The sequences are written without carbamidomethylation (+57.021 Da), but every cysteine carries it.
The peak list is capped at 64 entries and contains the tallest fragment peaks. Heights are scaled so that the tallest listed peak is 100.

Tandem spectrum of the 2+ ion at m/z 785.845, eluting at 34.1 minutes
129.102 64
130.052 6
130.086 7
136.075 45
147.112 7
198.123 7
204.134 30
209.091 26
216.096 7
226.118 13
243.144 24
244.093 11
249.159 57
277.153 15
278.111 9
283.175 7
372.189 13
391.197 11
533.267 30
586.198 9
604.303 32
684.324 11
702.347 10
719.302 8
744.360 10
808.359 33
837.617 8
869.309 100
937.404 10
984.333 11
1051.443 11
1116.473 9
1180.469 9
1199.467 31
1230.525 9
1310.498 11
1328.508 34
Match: LYNENEGM[Oxidation]ASNQGK
Estimated probability: 99%
Mods: oxidation on M8; Calculated monoisotopic mass: 1569.6729 Da; Intensity explained: 50%; Organism: Macaca mulatta; Measured neutral mass: 1569.675 Da; Order taken from the database: L1-Y2, G7-M8, S10-Q12
Matched peaks: y1-H2O (129.102) | y1-NH3 (130.086) | Imm-Y (136.075) | y1 (147.112) | y2 (204.134) | a2 (249.159) | b2 (277.153) | b3 (391.197) | y5 (533.267) | y6 (604.303) | y8-CH4SO (744.360) | y8 (808.359) | y9 (937.404) | y10 (1051.443) | y12-CH4SO (1230.525)

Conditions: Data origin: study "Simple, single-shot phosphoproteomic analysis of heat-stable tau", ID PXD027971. Species listed for the study: Macaca mulatta and Rattus norvegicus. The sample: material: dorsolateral prefrontal cortex; time: 15.5 years of age; age group: young; extract: heat-stable fraction, total lysate (unenriched). Enzyme: trypsin. The peptides were measured on Q Exactive.